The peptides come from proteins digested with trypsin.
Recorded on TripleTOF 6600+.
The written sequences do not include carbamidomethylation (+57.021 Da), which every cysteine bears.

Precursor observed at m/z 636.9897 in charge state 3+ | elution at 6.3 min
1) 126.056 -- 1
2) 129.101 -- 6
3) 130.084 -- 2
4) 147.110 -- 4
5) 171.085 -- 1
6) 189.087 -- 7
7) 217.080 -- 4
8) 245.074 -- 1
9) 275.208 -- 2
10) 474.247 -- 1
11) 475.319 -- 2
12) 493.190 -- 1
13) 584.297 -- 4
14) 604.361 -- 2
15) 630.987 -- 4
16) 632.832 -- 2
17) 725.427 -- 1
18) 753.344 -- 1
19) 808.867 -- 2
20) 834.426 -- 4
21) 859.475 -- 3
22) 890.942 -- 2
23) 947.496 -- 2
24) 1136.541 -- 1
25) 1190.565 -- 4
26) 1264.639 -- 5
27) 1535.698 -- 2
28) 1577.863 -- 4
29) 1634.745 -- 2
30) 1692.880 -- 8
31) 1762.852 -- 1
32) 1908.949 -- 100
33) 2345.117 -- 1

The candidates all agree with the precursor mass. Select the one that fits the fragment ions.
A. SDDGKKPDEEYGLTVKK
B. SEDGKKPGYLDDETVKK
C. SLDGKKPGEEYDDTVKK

The peptide is SEDGKKPGYLDDETVKK (B).

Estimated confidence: secure, 99%
Assignments:
129.101: y1-H2O
130.084: y1-NH3
147.110: y1
189.087: a2
217.080: b2
275.208: y2
474.247: y8^2
475.319: y4
584.297: y10^2
604.361: y5
630.987: precursor-H2O^3
632.832: y11^2
808.867: b15-H2O^2
834.426: y7
947.496: y8
1190.565: b11
1264.639: y11
1535.698: b14
1577.863: y14
1634.745: b15
1692.880: y15
1762.852: b16
1908.949: precursor